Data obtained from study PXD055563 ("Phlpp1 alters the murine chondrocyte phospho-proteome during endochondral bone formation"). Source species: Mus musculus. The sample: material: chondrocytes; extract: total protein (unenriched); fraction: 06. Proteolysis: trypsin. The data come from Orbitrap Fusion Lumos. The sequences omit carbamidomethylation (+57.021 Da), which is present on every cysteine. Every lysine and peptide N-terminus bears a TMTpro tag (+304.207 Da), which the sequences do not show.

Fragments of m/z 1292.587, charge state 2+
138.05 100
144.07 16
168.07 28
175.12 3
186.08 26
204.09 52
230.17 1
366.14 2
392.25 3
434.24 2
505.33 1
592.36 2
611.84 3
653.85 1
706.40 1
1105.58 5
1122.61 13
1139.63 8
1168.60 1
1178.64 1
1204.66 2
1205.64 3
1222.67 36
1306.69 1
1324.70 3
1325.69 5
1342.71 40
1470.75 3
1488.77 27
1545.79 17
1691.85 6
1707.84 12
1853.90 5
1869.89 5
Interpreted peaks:
m/z 138.05: ox HexNAc fragment
m/z 144.07: ox HexNAc fragment
m/z 168.07: ox HexNAc-2H2O
m/z 175.12: y(1)
m/z 186.08: ox HexNAc-H2O
m/z 204.09: ox HexNAc
m/z 366.14: ox HexHexNAc
m/z 392.25: b(1)
m/z 434.24: y(4)
m/z 505.33: b(2)
m/z 592.36: b(3)
m/z 706.40: b(4)
m/z 1139.63: Y0
m/z 1342.71: Y1
m/z 1488.77: Y1+Fuc
m/z 1545.79: Y2
m/z 1691.85: Y2+Fuc
m/z 1707.84: Y3
m/z 1869.89: Y4
Putative IDs:
- SLSN(HexNAc4Hex3Fuc1)STAR, 0.90
Elemental formula: C96[13C]7H175N17[15N]2O56
Calculated monoisotopic mass: 2583.1606 Da
Share of listed intensity explained: 81%
Order not shown by the fragments: S5-A7